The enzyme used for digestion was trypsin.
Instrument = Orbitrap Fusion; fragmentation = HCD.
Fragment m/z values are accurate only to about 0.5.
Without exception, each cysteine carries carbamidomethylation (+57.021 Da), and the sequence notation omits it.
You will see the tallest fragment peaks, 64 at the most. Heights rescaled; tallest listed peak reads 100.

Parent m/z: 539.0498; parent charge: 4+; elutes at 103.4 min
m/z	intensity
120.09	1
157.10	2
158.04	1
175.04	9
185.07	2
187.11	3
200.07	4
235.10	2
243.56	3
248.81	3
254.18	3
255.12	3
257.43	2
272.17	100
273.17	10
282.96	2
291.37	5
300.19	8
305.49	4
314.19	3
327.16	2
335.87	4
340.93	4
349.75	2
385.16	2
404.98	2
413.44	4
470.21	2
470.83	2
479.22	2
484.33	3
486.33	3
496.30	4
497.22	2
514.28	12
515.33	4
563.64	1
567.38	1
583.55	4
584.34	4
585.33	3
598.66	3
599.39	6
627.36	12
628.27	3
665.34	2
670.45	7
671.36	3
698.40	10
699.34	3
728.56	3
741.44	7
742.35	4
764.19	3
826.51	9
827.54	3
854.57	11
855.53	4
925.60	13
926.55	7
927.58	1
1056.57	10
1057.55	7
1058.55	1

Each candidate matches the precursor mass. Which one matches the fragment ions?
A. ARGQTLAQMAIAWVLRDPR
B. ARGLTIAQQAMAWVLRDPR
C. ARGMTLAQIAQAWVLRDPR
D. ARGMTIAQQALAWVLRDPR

A (ARGQTLAQMAIAWVLRDPR). The matched b and y ions number 17 for A, 10 for B, 6 for C and 9 for D.

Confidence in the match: very strong
Fragment annotation: 272.17: y2; 514.28: b5; 627.36: b6; 698.40: b7; 175.04: y1; 826.51: b8; 670.45: a7; 200.07: a2; 515.33: b5 13C; 496.30: b5-18; 827.54: b8 13C; 314.19: b6^2+; 628.27: b6 13C; 255.12: y2-17; 254.18: y2-18; 728.56: y12^2+; 699.34: b7 13C; 349.75: b7^2+; 479.22: b9^2+